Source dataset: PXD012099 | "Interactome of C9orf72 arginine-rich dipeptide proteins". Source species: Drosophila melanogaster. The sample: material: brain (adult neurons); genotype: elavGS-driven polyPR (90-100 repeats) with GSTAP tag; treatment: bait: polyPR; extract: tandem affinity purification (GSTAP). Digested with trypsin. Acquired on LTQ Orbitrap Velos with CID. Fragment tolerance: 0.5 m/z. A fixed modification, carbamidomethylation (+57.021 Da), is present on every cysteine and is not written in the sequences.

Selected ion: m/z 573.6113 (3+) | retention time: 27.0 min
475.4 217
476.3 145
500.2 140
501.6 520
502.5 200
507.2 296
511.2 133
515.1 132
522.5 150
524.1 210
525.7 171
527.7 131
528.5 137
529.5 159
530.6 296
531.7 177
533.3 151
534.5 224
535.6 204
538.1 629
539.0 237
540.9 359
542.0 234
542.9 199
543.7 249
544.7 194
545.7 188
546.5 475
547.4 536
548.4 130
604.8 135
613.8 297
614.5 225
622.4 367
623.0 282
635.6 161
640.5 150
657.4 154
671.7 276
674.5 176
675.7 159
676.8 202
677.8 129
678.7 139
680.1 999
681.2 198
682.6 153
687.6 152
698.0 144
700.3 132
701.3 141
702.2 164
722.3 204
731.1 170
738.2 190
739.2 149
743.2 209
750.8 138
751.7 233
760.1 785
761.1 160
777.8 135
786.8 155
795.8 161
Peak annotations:
mz,ion
475.4,y(4)
546.5,y(5) +A
674.5,y(6) +K
501.6,y(9)^2 +GRD
622.4,y(11)^2 +QL
680.1,y(12)^2 +D
760.1,y(13)^2 +C
Proposed sequence: (+27.99)-TACDQLGRDKAAQEK
Estimated confidence: 80%
Precursor neutral mass: 1717.812 Da